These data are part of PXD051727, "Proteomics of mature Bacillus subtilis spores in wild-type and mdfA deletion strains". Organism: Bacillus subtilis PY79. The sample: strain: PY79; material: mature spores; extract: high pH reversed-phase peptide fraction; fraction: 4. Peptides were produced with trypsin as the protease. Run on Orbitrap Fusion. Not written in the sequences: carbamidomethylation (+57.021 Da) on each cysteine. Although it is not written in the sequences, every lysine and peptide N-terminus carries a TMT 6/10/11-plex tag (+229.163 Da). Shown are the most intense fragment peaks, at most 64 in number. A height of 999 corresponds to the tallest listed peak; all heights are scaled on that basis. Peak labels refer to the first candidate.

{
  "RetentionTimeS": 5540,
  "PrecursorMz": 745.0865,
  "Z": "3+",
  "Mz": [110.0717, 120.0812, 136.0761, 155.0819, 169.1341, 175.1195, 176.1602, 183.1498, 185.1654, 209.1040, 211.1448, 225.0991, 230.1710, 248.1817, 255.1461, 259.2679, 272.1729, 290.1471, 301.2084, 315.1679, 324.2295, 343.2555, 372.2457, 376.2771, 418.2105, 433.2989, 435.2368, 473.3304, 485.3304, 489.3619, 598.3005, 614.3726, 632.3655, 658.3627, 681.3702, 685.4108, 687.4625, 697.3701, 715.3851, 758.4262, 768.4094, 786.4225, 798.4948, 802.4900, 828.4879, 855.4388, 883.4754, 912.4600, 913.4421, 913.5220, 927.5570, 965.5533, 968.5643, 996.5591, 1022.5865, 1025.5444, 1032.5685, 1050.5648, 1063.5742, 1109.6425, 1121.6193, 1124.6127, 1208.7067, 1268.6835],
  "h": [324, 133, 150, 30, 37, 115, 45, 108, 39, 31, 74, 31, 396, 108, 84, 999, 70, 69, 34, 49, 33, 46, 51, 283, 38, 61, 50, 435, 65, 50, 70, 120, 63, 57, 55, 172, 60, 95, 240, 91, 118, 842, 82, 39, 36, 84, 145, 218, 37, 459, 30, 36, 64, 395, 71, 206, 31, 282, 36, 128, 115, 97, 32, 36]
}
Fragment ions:
175.1195 y1
272.1729 y2
435.2368 y3
598.3005 y4
697.3701 y5
768.4094 y6
855.4388 y7
912.4600 y8
1025.5444 y9
1124.6127 y10
343.2555 b1
658.3627 b4
715.3851 b5
786.4225 b6
883.4754 b7
996.5591 b8
1109.6425 b9
1208.7067 b10
255.1461 y2-NH3
418.2105 y3-NH3
758.4262 a6
968.5643 a8
315.1679 GSAV internal
324.2295 PIL internal
136.0761 imm. Y
230.1710 tag ion
Interpretation: IEGEGAPILVIGSAVYYPR - 99%
Modifications: only the fixed ones | Chemical formula: C101[13C]4H166N23[15N]O29 | Mass error: +0.9 ppm | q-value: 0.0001 | From protein: AB hydrolase superfamily protein YclE (yclE, P94407) | Species: Bacillus subtilis | Order taken from the database: E2-E4